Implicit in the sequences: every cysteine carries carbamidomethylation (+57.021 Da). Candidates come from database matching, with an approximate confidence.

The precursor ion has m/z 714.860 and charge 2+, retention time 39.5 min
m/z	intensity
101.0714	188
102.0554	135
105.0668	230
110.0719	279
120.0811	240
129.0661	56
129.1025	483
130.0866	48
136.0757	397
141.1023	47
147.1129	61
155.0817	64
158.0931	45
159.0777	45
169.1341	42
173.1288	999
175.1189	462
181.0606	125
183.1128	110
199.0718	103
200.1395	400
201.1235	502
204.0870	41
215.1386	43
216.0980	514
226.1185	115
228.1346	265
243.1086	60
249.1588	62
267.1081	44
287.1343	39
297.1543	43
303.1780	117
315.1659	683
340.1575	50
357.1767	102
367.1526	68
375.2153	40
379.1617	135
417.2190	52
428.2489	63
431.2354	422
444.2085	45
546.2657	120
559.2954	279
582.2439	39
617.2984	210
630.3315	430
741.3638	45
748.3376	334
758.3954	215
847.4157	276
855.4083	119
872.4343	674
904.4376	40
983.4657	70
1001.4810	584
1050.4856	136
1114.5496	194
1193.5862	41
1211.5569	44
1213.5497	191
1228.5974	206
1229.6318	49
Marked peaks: 175.1189 [y1 +R] | 303.1780 [y2 +Q] | 431.2354 [y4 +GA] | 559.2954 [y5 +Q] | 630.3315 [y6 +A] | 758.3954 [y7 +Q] | 872.4343 [y8 +N] | 1001.4810 [y9 +E] | 1114.5496 [y10 +L] | 1228.5974 [y11 +N] | 201.1235 [b2 +SI] | 315.1659 [b3 +N] | 428.2489 [b4 +L] | 158.0931 [y1-NH3] | 741.3638 [y7-NH3] | 855.4083 [y8-NH3] | 983.4657 [y9-H2O] | 183.1128 [b2-H2O] | 297.1543 [b3-H2O] | 173.1288 [a2] | 129.0661 [int GA] | 200.1395 [int IN-CO] | 228.1346 [int IN] | 243.1086 [int NQ] | 357.1767 [int NLE] | 101.0714 [imm(Q)] | 102.0554 [imm(E)]
Best match: SINLENQAQGAQR - 90%
PTMs: none; Elemental formula: C57H97N21O22; Monoisotopic mass: 1427.7117 Da; Explained intensity: 60%; Bonds covered: 10 of 12

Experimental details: Sample source (organism): Homo sapiens. The sample: material: colon mucosa biopsy (sigmoid); clinical group: ulcerative colitis (non-inflamed tissue); method: nanoLC C18, Q Exactive Plus, positive DDA, label-free. Fragmentation type: HCD.